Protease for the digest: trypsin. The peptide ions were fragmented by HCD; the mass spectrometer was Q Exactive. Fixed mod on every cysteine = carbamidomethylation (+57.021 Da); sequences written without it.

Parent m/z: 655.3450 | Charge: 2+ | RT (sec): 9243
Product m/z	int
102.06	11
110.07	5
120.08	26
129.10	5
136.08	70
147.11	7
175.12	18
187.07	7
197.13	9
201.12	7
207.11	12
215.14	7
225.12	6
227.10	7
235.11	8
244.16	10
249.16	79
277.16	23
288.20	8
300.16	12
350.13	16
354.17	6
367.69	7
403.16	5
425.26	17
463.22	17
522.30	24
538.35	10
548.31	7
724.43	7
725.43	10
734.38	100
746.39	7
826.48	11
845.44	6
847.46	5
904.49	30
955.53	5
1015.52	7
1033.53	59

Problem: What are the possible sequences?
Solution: YIEGIPDFSLR (very strong, 99%)

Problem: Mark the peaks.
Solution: 102.06 (imm(E)) | 120.08 (imm(F)) | 136.08 (imm(Y)) | 175.12 (y1) | 187.07 (internal EG) | 201.12 (internal SL) | 207.11 (internal FS-CO) | 235.11 (internal FS) | 249.16 (a2) | 277.16 (b2) | 288.20 (y2) | 300.16 (internal IEG) | 350.13 (internal DFS) | 367.69 (y6 2+) | 463.22 (b4) | 522.30 (y4) | 734.38 (y6) | 847.46 (y7) | 904.49 (y8) | 1015.52 (y9-H2O) | 1033.53 (y9)

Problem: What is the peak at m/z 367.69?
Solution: For m/z 367.69, the assignment is y6 2+: the last 6 residues (PDFSLR), charge 2+.

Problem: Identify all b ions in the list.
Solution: b2 and b4.

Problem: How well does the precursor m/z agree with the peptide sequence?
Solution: theoretical_mz=655.3430; error=+3.1 ppm.

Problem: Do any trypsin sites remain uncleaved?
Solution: Missed sites: 0.